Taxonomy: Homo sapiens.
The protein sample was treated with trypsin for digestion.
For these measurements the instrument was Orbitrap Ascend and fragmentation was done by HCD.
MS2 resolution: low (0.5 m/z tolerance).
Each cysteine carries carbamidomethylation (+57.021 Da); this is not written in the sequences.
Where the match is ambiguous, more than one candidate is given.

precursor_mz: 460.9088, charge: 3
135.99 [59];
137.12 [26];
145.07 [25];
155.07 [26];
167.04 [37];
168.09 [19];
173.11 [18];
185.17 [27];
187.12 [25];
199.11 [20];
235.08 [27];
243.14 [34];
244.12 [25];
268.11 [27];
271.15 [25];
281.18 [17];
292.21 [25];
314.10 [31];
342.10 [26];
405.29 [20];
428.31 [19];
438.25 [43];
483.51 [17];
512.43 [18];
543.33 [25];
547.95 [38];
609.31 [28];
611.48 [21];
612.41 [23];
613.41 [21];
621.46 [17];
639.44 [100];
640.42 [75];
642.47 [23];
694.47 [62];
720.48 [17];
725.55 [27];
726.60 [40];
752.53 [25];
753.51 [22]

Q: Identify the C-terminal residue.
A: Lysine (K)

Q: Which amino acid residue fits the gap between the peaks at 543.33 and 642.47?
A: The gap is 99.14, which matches valine (V), residue mass 99.07.

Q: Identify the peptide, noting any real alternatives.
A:
#1 YGGPNHIVGSPFK[+8.0142] - 0.95

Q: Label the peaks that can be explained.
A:
  155.07 y1
  543.33 y5
  642.47 y6
  609.31 y12++
  314.10 b6++
  135.99 immonium Y

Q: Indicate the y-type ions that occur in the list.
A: y1, y5, y6 and y12.

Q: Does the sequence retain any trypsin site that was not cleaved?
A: No, none.

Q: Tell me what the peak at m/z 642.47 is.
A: The peak at m/z 642.47 comes from y6, that is, the last 6 residues (VGSPFK), charge 1+.